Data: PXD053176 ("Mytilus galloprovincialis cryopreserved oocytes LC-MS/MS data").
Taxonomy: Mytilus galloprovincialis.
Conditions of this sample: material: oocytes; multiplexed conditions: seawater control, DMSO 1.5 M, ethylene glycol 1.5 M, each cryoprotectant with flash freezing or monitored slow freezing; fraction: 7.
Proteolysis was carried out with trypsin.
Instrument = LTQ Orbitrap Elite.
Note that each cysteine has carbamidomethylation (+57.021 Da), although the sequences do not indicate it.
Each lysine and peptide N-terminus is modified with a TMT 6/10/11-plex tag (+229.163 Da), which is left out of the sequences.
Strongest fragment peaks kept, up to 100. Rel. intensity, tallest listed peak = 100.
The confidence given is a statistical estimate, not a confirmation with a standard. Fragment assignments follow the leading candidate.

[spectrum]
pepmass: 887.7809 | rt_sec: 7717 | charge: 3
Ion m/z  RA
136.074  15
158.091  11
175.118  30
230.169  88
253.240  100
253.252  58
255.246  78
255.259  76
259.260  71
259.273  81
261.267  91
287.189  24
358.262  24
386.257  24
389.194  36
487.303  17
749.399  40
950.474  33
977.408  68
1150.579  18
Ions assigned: y1 = 175.12, b1 = 287.19, b2 = 386.26, b3 = 487.30, b5 = 749.40, b8 = 950.47, b10 = 1150.58, y1-NH3 = 158.09, y9-CH4SO = 977.41, a2 = 358.26, whole tag = 230.17
Best candidate: GVTFDSGGISIKPSASM[Oxidation]DMMR
Match confidence: low, 55%
Other contenders: GVTFDSGGISIKPSASMDM[Oxidation]MR (very low, 15%); GVTFDSGGISIKPSASMDMM[Oxidation]R (very low, 15%)
These differ only in where the modification sits.
Protein's organism: Mytilus galloprovincialis
Precursor neutral mass: 2660.321 Da